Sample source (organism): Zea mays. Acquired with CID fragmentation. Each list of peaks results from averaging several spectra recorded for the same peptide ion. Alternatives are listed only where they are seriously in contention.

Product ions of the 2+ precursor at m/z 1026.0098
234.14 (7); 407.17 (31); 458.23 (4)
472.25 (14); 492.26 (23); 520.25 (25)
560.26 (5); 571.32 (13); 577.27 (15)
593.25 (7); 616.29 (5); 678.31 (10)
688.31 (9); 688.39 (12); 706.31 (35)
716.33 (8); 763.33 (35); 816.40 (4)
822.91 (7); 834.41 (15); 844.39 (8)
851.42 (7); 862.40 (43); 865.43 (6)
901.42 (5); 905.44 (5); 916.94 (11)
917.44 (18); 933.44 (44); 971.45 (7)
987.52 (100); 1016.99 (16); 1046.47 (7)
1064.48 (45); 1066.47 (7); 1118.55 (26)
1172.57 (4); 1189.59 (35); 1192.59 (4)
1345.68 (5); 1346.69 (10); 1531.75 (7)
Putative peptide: AFMGIGEGVAMPAMNNILSK
Probability: 99%
Mods: none
Calculated mass: 2050.0050 Da
Bond coverage: 12 of 19
Stretches of unproven order: A1-F2, P12-M14, N15-L18, S19-K20
Annotation: 234.14 y2, 407.17 b4, 492.26 a5, 520.25 b5, 577.27 b6, 678.31 a7, 688.31 b7-H2O, 688.39 y6, 706.31 b7, 763.33 b8, 822.91 y16++, 834.41 a9, 844.39 b9-H2O, 851.42 y17++, 862.40 b9, 905.44 a10, 916.94 y18++, 917.44 y18++ isotope, 933.44 b10, 987.52 y9, 1016.99 precursor-H2O++, 1046.47 b11-H2O, 1064.48 b11, 1118.55 y10, 1172.57 y11-NH3, 1189.59 y11, 1345.68 y13, 1531.75 y15